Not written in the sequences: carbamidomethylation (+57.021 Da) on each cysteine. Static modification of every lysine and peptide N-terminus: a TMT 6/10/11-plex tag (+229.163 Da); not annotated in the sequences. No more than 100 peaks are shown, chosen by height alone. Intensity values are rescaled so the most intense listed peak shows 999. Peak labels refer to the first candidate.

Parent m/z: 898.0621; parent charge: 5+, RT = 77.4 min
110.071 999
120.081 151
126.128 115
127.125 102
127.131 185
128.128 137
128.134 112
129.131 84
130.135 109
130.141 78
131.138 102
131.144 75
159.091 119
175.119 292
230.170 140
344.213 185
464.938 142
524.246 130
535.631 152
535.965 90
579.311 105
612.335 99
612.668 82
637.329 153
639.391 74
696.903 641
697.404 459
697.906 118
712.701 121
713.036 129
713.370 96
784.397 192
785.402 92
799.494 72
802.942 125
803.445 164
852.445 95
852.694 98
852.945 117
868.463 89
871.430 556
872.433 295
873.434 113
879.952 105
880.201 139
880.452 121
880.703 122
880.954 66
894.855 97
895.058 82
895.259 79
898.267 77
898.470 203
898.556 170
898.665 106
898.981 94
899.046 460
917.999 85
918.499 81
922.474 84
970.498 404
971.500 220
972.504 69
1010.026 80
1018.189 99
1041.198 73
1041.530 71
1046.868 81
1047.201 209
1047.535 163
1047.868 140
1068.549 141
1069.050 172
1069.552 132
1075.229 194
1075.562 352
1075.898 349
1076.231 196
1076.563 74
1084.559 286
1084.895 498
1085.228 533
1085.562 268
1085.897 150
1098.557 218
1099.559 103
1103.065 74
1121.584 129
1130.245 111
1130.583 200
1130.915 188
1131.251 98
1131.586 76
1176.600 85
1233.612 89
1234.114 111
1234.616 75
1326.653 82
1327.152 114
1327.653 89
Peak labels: 110.071 imm(H), 120.081 imm(F), 126.128 tag reporter, 127.125 tag reporter, 127.131 tag reporter, 128.128 tag reporter, 128.134 tag reporter, 129.131 tag reporter, 130.135 tag reporter, 130.141 tag reporter, 131.138 tag reporter, 131.144 tag reporter, 159.091 imm(W), 175.119 y1, 230.170 whole tag, 344.213 b1, 464.938 b8+++, 524.246 y4, 535.631 b10+++, 535.965 b10+++ M+1, 579.311 b11+++, 612.335 b12+++, 612.668 b12+++ M+1, 637.329 y5, 639.391 b7++, 696.903 b8++, 697.404 b8++ M+1, 697.906 b8++ M+2, 712.701 b14+++, 713.036 b14+++ M+1, 713.370 b14+++ M+2, 784.397 y6, 785.402 y6 M+1, 802.942 b10++, 803.445 b10++ M+1, 868.463 b11++, 871.430 y7, 872.433 y7 M+1, 873.434 y7 M+2, 917.999 b12++, 918.499 b12++ M+1, 970.498 y8, 971.500 y8 M+1, 972.504 y8 M+2, 1046.868 b22+++, 1047.201 b22+++ M+1, 1047.535 b22+++ M+2, 1047.868 b22+++ M+3, 1068.549 b14++, 1069.050 b14++ M+1, 1069.552 b14++ M+2, 1084.559 b23+++, 1084.895 b23+++ M+1, 1085.228 b23+++ M+2, 1085.562 b23+++ M+3, 1098.557 y9, 1099.559 y9 M+1, 1130.245 b24+++, 1130.583 b24+++ M+1, 1130.915 b24+++ M+2, 1131.251 b24+++ M+3, 1233.612 y20++, 1234.114 y20++ M+1, 1234.616 y20++ M+2, 1326.653 y21++, 1327.152 y21++ M+1, 1327.653 y21++ M+2
Rank 1: NPQTHLKDPDMVWDFWSLRPESLHQVSFLFSDR
Match probability: 99%
PTMs: only the fixed ones | Precursor error: +0.2 ppm | Matched intensity: 73% | Cleavages seen: 17 of 32 | Precursor neutral mass: 4485.274 Da | Order not shown by the fragments: P2-K7, P9-D10, F15-S22, F30-D32

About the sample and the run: Species of origin: Mus musculus. The protease here was trypsin. Acquired on Orbitrap Exploris 240 with HCD.